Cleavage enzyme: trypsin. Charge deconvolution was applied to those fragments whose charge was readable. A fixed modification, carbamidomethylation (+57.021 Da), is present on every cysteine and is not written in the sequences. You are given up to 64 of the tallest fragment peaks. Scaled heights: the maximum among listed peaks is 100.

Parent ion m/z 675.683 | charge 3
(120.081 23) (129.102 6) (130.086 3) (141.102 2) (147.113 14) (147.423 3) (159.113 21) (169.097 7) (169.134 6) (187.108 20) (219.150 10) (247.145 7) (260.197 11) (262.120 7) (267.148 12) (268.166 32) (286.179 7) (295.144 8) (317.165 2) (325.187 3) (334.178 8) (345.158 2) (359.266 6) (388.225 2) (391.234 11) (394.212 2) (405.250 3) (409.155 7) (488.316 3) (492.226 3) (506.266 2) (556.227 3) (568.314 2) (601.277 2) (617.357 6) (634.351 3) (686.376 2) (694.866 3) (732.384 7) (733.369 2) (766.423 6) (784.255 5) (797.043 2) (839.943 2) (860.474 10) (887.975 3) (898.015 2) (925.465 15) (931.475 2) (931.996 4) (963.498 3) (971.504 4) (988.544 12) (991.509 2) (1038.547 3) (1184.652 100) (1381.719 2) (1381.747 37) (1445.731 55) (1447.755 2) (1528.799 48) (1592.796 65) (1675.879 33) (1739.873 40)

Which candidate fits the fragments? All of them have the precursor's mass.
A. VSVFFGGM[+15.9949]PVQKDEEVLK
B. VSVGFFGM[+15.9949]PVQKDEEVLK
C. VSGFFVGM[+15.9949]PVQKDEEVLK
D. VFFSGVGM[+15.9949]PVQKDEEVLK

A, VSVFFGGM[+15.9949]PVQKDEEVLK. Matching b and y ions: 16 for A, 14 for B, 12 for C and 13 for D.

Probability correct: 99%
Identified fragments: 120.081 imm. F, 129.102 y1-H2O, 130.086 y1-NH3, 147.113 y1, 159.113 a2, 169.097 b2-H2O, 187.108 b2, 219.150 internal-VF-CO, 247.145 internal-VF, 260.197 y2, 262.120 internal-FGG, 267.148 internal-FF-CO, 268.166 b3-H2O, 286.179 b3, 295.144 internal-FF, 325.187 internal-PVQ, 334.178 internal-SVF, 359.266 y3, 394.212 internal-VFF, 409.155 internal-FGGM[+15.9949], 488.316 y4, 568.314 internal-PVQKD, 617.357 y5, 694.866 y12^2, 732.384 y6, 860.474 y7, 963.498 y17^2, 971.504 y8-NH3, 988.544 y8, 1184.652 y10, 1445.731 y13, 1528.799 y14-CH4SO, 1592.796 y14, 1675.879 y15-CH4SO, 1739.873 y15